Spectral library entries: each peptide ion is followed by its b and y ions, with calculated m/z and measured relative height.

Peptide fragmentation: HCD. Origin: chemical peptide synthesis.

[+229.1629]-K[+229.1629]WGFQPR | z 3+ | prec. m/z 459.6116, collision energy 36
(175.119,0.370)(y1) (272.172,0.290)(y2) (294.218,0.350)(b1^2) (387.257,0.130)(b2^2) (400.230,0.060)(y3)
(415.768,1.000)(b3^2) (489.302,0.870)(b4^2) (547.299,0.120)(y4) (553.332,0.850)(b5^2) (587.428,0.060)(b1)
(604.320,0.400)(y5) (790.399,0.640)(y6) (830.529,0.040)(b3) (977.597,0.070)(b4) (1105.656,0.020)(b5)

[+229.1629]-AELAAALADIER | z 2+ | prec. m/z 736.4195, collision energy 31
(175.119,0.840)(y1) (301.207,0.290)(b1) (417.246,1.000)(y3) (430.250,0.410)(b2) (532.273,0.080)(y4)
(543.334,0.260)(b3) (603.310,0.060)(y5) (614.371,0.270)(b4) (685.408,0.280)(b5) (716.394,0.110)(y6)
(756.445,0.440)(b6) (787.431,0.100)(y7) (858.468,0.140)(y8) (869.529,0.160)(b7) (929.505,0.270)(y9)
(940.567,0.090)(b8) (1042.589,0.220)(y10) (1055.593,0.590)(b9) (1171.632,0.150)(y11) (1297.720,0.130)(b11)

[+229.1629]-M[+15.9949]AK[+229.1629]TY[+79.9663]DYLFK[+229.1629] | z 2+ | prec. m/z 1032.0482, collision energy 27
(376.276,0.600)(y1) (377.206,0.130)(b1) (448.243,0.070)(b2) (523.344,0.350)(y2) (636.428,0.130)(y3)
(799.492,1.000)(y4) (805.501,0.130)(b3) (808.430,0.060)(y8^2) (843.949,0.190)(y9^2) (906.548,0.050)(b4)
(914.518,0.070)(y5) (1149.578,0.040)(b5) (1258.596,0.100)(y7) (1264.605,0.360)(b6) (1686.891,0.040)(y9)
(1687.821,0.080)(b9)

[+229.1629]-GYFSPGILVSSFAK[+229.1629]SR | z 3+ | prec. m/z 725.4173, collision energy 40
(175.119,0.180)(y1) (262.151,0.050)(y2) (287.192,0.200)(b1) (310.208,0.010)(y3^2) (345.727,0.020)(y4^2)
(419.261,0.030)(y5^2) (450.255,0.320)(b2) (462.777,0.040)(y6^2) (506.293,0.080)(y7^2) (555.827,0.080)(y8^2)
(597.323,0.410)(b3) (612.369,0.100)(y9^2) (619.409,0.040)(y3) (668.911,0.030)(y10^2) (684.355,0.650)(b4)
(690.446,0.090)(y4) (697.422,0.030)(y11^2) (745.948,0.150)(y12^2) (781.408,0.010)(b5) (789.464,0.060)(y13^2)
(837.514,0.100)(y5) (838.430,1.000)(b6) (862.998,0.020)(y14^2) (924.546,0.290)(y6) (944.530,0.010)(y15^2)
(951.514,0.510)(b7) (1000.567,0.040)(b15^2) (1011.578,0.590)(y7) (1064.598,0.140)(b8) (1110.647,0.350)(y8)
(1223.731,0.230)(y9) (1250.698,0.020)(b10) (1336.815,0.070)(y10) (1393.836,0.050)(y11) (1490.889,0.140)(y12)
(1577.921,0.040)(y13)

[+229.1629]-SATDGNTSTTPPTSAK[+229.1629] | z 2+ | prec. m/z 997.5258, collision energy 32
(317.202,0.070)(b1) (376.276,0.160)(y1) (388.239,0.070)(b2) (447.313,0.080)(y2) (489.287,0.060)(b3)
(534.345,0.090)(y3) (604.314,0.480)(b4) (635.393,0.020)(y4) (661.335,0.030)(b5) (732.445,0.090)(y5)
(775.378,0.090)(b6) (829.498,1.000)(y6) (876.426,0.090)(b7) (930.546,0.130)(y7) (963.458,0.080)(b8)
(1031.593,0.070)(y8) (1064.506,0.120)(b9) (1118.625,0.090)(y9) (1165.553,0.380)(b10) (1219.673,0.060)(y10)
(1262.606,0.010)(b11) (1333.716,0.020)(y11) (1390.738,0.220)(y12) (1460.707,0.020)(b13) (1505.765,0.030)(y13)
(1547.739,0.020)(b14) (1606.812,0.030)(y14) (1618.776,0.030)(b15) (1677.849,0.020)(y15)

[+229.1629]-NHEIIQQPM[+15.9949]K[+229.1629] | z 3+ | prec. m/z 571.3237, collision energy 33
(241.140,0.037)(b2^2) (262.159,0.024)(y2^2) (305.661,0.792)(b3^2) (310.686,0.768)(y3^2) (344.213,0.024)(b1)
(362.203,1.000)(b4^2) (376.276,0.219)(y1) (418.745,0.390)(b5^2) (438.744,0.012)(y5^2) (481.272,0.110)(b2)
(482.774,0.537)(b6^2) (523.311,0.098)(y2) (546.804,0.195)(b7^2) (610.315,0.366)(b3) (620.364,0.939)(y3)
(723.399,0.366)(b4) (748.422,0.073)(y4) (836.483,0.268)(b5) (876.481,0.049)(y5) (964.541,0.122)(b6)
(1092.600,0.049)(b7)

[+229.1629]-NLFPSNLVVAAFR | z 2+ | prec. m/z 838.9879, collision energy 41
(175.119,0.390)(y1) (322.187,0.050)(y2) (344.213,1.000)(b1) (388.245,0.390)(y7^2) (393.224,0.080)(y3)
(457.297,0.630)(b2) (464.262,0.120)(y4) (563.330,0.080)(y5) (604.366,0.510)(b3) (662.398,0.050)(y6)
(775.482,0.060)(y7) (788.450,0.060)(b5) (889.525,0.060)(y8) (902.493,0.310)(b6) (976.557,0.060)(y9)
(1015.577,0.110)(b7) (1073.610,0.560)(y10) (1114.646,0.100)(b8) (1220.679,0.190)(y11) (1333.763,0.090)(y12)

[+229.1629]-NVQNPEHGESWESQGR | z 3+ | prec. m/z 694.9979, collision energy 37
(175.119,0.120)(y1) (232.140,0.050)(y2) (344.213,0.220)(b1) (360.199,0.030)(y3) (443.282,0.310)(b2)
(447.231,0.240)(y4) (524.772,0.130)(b7^2) (553.283,0.130)(b8^2) (571.340,0.530)(b3) (576.274,0.120)(y5)
(586.758,0.350)(y10^2) (617.804,0.100)(b9^2) (661.320,0.080)(b10^2) (685.383,1.000)(b4) (699.805,0.080)(y12^2)
(762.353,0.150)(y6) (782.436,0.040)(b5) (818.881,0.030)(b12^2) (849.385,0.380)(y7) (911.478,0.550)(b6)
(978.428,0.190)(y8) (1035.449,0.970)(y9) (1172.508,0.380)(y10) (1301.551,0.070)(y11) (1398.603,0.070)(y12)

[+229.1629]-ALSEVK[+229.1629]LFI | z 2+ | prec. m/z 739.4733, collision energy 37
(279.170,0.030)(y2) (301.207,0.650)(b1) (414.291,0.420)(b2) (501.323,0.180)(b3) (543.850,1.000)(b6^2)
(600.392,0.860)(b7^2) (630.366,0.500)(b4) (673.926,0.610)(b8^2) (729.434,0.360)(b5) (749.512,0.270)(y4)
(848.581,0.170)(y5) (977.623,0.070)(y6) (1064.655,0.210)(y7) (1086.692,0.030)(b6) (1177.739,0.150)(y8)

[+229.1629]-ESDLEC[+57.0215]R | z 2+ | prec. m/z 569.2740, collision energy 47
(175.119,0.390)(y1) (335.150,0.450)(y2) (359.213,0.150)(b1) (446.245,0.060)(b2) (464.192,0.040)(y3)
(561.272,1.000)(b3) (577.276,0.290)(y4) (674.356,0.170)(b4) (779.335,0.070)(y6) (803.398,0.070)(b5)

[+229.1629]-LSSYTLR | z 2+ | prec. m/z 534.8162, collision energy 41
(175.119,1.000)(y1) (288.203,0.090)(y2) (343.254,0.220)(b1) (389.251,0.040)(y3) (430.286,0.170)(b2)
(517.318,0.500)(b3) (552.314,0.040)(y4) (639.346,0.070)(y5) (680.382,0.520)(b4) (726.378,0.310)(y6)
(781.429,0.380)(b5)

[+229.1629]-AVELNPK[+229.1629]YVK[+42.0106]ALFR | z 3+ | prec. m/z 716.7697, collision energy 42
(175.119,0.710)(y1) (301.207,0.780)(b1) (322.187,0.130)(y2) (400.276,0.480)(b2) (435.271,0.100)(y3)
(506.309,0.160)(y4) (529.318,1.000)(b3) (605.882,0.490)(b7^2) (642.402,0.480)(b4) (648.406,0.040)(y8^2)
(676.414,0.200)(y5) (687.413,0.340)(b8^2) (696.932,0.650)(y9^2) (736.948,0.290)(b9^2) (753.953,0.160)(y10^2)
(756.445,0.620)(b5) (775.482,0.200)(y6) (810.495,0.130)(y11^2) (822.000,0.280)(b10^2) (853.498,0.020)(b6)
(857.519,0.200)(b11^2) (875.017,0.080)(y12^2) (914.061,0.040)(b12^2) (924.551,0.100)(y13^2) (938.546,0.310)(y7)
(987.595,0.100)(b13^2) (1295.804,0.030)(y8) (1392.856,0.190)(y9) (1506.899,0.070)(y10) (1619.984,0.020)(y11)